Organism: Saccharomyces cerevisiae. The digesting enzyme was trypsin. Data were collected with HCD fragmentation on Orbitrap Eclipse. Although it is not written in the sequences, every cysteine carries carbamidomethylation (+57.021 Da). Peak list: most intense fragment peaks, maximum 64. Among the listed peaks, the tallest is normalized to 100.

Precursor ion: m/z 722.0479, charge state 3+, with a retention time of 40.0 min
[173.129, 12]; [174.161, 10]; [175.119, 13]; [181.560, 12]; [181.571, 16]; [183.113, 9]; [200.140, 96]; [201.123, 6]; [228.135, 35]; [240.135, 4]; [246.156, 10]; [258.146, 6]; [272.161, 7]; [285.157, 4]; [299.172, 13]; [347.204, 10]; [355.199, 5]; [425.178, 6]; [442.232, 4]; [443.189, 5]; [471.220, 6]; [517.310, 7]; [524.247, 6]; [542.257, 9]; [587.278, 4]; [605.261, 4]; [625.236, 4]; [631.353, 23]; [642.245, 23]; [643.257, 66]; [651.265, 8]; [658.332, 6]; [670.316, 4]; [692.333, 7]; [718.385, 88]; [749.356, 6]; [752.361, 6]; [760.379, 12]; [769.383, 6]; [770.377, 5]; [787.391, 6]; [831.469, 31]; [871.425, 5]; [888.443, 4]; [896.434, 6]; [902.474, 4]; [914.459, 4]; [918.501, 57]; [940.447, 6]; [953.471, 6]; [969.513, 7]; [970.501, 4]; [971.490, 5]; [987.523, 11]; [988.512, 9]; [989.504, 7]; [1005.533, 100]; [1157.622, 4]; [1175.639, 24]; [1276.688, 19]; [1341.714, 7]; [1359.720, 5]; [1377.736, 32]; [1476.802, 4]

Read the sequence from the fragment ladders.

Given a precursor m/z of 722.0479 and a charge of 3+, the neutral mass equals 2163.122 Da.

y ions: C-terminus first, starting mass water plus a proton (19.018):
y1 175.119: +156.101 = R
y2 246.156: +71.037 = A
y3 347.204: +101.048 = T
y? 517.310: +170.106 = a gap that may be A + V, or G + L/I (this step gives no order)
y? 631.353: +114.043 = N
y? 718.385: +87.032 = S
y? 831.469: +113.084 = L/I
y? 918.501: +87.032 = S
y? 1005.533: +87.032 = S
y? 1175.639: +170.106 = a gap that may be A + V, or G + L/I (this step gives no order)
y? 1276.688: +101.049 = T
y? 1377.736: +101.048 = T
y? 1476.802: +99.066 = V
Subtract the last y ion from the whole peptide (MH+): 687.33 = an unassigned stretch

b ladder from the N-terminus, baseline proton = 1.007:
b2 228.135: +227.128 = a gap that may be A + R, or L/I + N, or Q + V (this step gives no order)
b3 299.172: +71.037 = A
b? 587.278: +288.106 = a gap that may be C(+57.02) + K, or C(+57.02) + Q (this step gives no order)
b? 787.391: +200.113 = a gap that may be L/I + S, or T + V (this step gives no order)
b? 888.443: +101.052 = T

Between the cleavages of b 587.278 and y 1476.802, by the precursor mass: 101.06 = T

From these steps alone: (227.128 Da)A(288.106 Da)TVTT(170.106 Da)SSLSN(170.106 Da)TAR. Mass does not tell L from I, so L stands for either.

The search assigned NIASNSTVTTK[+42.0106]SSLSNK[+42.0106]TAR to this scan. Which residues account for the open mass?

- NI: calculated 227.127, observed 227.128
- SNS: calculated 288.107, observed 288.106
- K[+42.0106]: calculated 170.106, observed 170.106
- K[+42.0106]: calculated 170.106, observed 170.106
Total: 2163.113 Da calculated, 2163.122 Da from the precursor.

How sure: probable
Fragment matches: 1005.533 [y9] | 200.140 [a2] | 718.385 [y6] | 918.501 [y8] | 228.135 [b2] | 1377.736 [y12] | 831.469 [y7] | 1175.639 [y10] | 631.353 [y5] | 1276.688 [y11] | 299.172 [b3] | 175.119 [y1] | 173.129 [TV-CO internal] | 987.523 [y9-H2O] | 347.204 [y3] | 246.156 [y2] | 183.113 [TV-H2O internal] | 988.512 [y9-NH3] | 517.310 [y4] | 272.161 [TK[+42.0106] internal] | 658.332 [b13-H2O 2+] | 787.391 [b8] | 201.123 [TV internal] | 258.146 [K[+42.0106]S internal] | 769.383 [b8-H2O] | 1359.720 [y12-H2O] | 670.316 [b7-H2O] | 285.157 [NK[+42.0106] internal] | 587.278 [b6] | 888.443 [b9] | 240.135 [K[+42.0106]S-H2O internal] | 1157.622 [y10-H2O] | 1476.802 [y13]